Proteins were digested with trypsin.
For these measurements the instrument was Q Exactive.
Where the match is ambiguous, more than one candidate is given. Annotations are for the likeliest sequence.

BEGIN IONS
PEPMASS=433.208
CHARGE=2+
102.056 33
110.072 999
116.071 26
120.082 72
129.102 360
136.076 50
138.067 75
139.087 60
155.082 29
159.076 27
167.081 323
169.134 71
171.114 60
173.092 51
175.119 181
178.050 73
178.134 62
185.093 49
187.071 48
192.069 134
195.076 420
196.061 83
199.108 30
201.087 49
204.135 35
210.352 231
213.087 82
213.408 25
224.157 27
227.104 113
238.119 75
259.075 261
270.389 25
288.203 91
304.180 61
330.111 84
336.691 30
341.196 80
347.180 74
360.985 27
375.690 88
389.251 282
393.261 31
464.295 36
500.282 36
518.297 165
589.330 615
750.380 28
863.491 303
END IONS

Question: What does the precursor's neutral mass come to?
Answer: Subtract 1.00728 from the m/z and multiply the result by 2: 864.401 Da.

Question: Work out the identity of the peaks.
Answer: 102.056 -> a1, 175.119 -> y1, 213.087 -> b2-64, 259.075 -> b2-18, 288.203 -> y2, 330.111 -> b3-18, 389.251 -> y3, 500.282 -> y4-18, 518.297 -> y4, 589.330 -> y5

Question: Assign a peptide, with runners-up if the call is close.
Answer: EM(ox)AETLR
Probability correct: 0.99

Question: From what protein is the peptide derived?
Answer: Global transcriptional regulator CodY (codY, P39779), residues 26 to 32.

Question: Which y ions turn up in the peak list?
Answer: y1, y2, y3, y4 and y5.